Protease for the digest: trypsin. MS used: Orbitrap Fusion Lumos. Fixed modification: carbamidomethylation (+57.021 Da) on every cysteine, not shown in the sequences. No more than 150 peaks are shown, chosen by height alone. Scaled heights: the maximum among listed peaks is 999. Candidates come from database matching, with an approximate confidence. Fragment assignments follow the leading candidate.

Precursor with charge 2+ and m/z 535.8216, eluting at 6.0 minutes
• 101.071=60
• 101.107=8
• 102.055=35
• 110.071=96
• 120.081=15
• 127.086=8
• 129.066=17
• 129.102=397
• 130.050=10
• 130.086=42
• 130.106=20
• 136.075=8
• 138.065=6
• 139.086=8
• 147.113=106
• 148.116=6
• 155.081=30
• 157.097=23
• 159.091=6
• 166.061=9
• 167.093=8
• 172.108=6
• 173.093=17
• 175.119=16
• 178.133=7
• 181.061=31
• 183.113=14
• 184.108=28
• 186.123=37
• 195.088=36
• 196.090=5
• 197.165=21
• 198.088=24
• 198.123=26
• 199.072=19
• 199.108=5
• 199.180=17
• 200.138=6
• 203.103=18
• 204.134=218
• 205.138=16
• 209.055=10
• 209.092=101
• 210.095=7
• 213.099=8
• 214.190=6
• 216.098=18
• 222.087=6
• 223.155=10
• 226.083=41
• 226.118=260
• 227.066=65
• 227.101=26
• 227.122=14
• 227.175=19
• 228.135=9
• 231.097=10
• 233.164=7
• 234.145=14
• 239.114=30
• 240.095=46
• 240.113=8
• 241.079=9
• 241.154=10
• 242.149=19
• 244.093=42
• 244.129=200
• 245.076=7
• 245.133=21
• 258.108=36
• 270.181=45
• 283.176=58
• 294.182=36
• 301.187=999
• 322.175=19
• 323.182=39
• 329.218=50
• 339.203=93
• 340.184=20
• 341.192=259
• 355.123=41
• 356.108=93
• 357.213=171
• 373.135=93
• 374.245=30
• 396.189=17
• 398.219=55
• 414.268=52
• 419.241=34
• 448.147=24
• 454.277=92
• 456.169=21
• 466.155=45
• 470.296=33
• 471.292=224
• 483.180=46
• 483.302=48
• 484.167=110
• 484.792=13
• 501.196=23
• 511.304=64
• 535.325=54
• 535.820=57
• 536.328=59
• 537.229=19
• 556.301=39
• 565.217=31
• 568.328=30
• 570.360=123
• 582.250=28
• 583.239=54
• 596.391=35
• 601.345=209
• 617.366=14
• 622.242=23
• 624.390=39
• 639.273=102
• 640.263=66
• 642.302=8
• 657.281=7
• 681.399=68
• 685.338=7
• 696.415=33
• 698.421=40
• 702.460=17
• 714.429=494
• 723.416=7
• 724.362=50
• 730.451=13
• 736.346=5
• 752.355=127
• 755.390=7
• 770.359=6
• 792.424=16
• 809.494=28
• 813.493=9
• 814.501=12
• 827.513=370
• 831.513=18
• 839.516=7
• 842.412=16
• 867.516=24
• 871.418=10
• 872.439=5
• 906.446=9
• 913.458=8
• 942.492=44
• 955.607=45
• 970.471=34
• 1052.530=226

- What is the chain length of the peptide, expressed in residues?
  9 residues in total.

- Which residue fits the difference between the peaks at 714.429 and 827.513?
  gap=113.084; residue=leucine or isoleucine (L/I); residue mass=113.084

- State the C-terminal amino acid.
  It is lysine (K).

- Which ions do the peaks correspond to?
  147.11 y1 | 204.13 y2 | 341.19 y3 | 454.28 y4 | 601.35 y5 | 714.43 y6 | 827.51 y7 | 955.61 y8 | 244.13 b2 | 357.21 b3 | 470.30 b4 | 617.37 b5 | 730.45 b6 | 867.52 b7 | 129.10 y1-18 | 130.09 y1-17 | 186.12 y2-18 | 323.18 y3-18 | 226.12 b2-18 | 227.10 b2-17 | 339.20 b3-18 | 340.18 b3-17 | 329.22 a3 | 839.52 a7 | 535.82 precursor^2+ | 374.25 internal-IIF | 398.22 internal-FLH | 511.30 internal-IFLH | 101.11 imm K | 110.07 imm H | 120.08 imm F | 130.11 y1-18 isotope | 148.12 y1 isotope | 205.14 y2 isotope | 227.12 b2-18 isotope | 245.13 b2 isotope

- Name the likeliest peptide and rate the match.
  - DKIIFLHGK, probability 99%

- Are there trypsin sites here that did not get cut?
  The count is 1, after K2.